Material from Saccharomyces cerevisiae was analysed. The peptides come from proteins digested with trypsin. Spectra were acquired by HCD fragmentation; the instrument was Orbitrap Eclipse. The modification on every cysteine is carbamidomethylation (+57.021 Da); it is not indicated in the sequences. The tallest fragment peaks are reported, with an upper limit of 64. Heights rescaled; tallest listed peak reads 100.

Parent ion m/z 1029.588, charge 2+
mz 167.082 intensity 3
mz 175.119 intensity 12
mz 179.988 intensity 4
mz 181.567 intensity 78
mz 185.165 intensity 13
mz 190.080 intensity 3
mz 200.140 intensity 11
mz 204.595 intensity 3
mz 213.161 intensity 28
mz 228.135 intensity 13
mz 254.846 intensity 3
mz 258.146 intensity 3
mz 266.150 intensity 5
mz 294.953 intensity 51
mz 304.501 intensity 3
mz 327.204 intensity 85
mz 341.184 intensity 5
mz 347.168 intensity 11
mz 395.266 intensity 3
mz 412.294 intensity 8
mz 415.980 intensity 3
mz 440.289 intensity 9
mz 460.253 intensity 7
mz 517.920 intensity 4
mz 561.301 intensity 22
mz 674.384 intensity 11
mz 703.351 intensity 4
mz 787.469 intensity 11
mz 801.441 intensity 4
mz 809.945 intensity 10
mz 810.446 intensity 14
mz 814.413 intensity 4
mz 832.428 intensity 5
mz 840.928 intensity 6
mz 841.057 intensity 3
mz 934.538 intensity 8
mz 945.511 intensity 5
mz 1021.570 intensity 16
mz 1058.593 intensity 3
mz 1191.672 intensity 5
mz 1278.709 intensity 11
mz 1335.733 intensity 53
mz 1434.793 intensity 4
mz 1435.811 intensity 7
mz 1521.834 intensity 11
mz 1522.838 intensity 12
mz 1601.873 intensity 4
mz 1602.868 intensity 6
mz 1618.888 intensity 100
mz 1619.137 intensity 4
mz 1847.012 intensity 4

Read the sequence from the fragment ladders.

Charge 2+ and m/z 1029.588 put the neutral mass of the precursor at 2057.161 Da.

From the C-terminus, the y series, with water plus one proton (19.018) as its origin:
y1 175.119: +156.101 = R
y3 347.168: +172.049 = a mass that would fit D + G
y4 460.253: +113.085 = L/I
y5 561.301: +101.048 = T
y6 674.384: +113.083 = L/I
y7 787.469: +113.085 = L/I
y8 934.538: +147.069 = F
y9 1021.570: +87.032 = S
y(n) 1191.672: +170.102 = a mass that would fit A + V, or G + L/I
y(n) 1278.709: +87.037 = S
y(n) 1335.733: +57.024 = G
y(n) 1434.793: +99.060 = V
y(n) 1521.834: +87.041 = S
y(n) 1618.888: +97.054 = P
MH+ - last y ion: 439.28 = a gap, not read here

Stepping through the b ions from the N-terminus, beginning from a proton (1.007):
b2 213.161: +212.154 = a mass that would fit L/I + V
b3 327.204: +114.043 = N
b4 440.289: +113.085 = L/I

These steps get as far as [gap 212.154]NLPSVGS[gap 170.102]SFLLTL[gap 172.049]R, leaving the gaps open. Mass does not tell L from I, so L stands for either.

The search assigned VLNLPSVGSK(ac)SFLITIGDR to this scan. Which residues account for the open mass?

212.154 Da is VL, whose residues add up to 212.152.
170.102 Da is K(ac), whose residues add up to 170.106.
172.049 Da is GD, whose residues add up to 172.048.
Its calculated mass is 2057.152 Da, and the precursor gives 2057.161.

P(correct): 0.99
Peaks accounted for: y_15+ at 1618.888; b_3+ at 327.204; y_12+ at 1335.733; b_2+ at 213.161; y_5+ at 561.301; y_9+ at 1021.570; y_15++ 13C at 810.446; a_2+ at 185.165; int LN at 228.135; y_14+ 13C at 1522.838; y_1+ at 175.119; y_3+ at 347.168; int LN-CO at 200.140; y_11+ at 1278.709; y_14+ at 1521.834; y_7+ at 787.469; y_6+ at 674.384; y_15++ at 809.945; b_4+ at 440.289; a_4+ at 412.294; y_8+ at 934.538; y_4+ at 460.253; y_10+ at 1191.672; int PSVG at 341.184; y_13+ at 1434.793; int SK(ac) at 258.146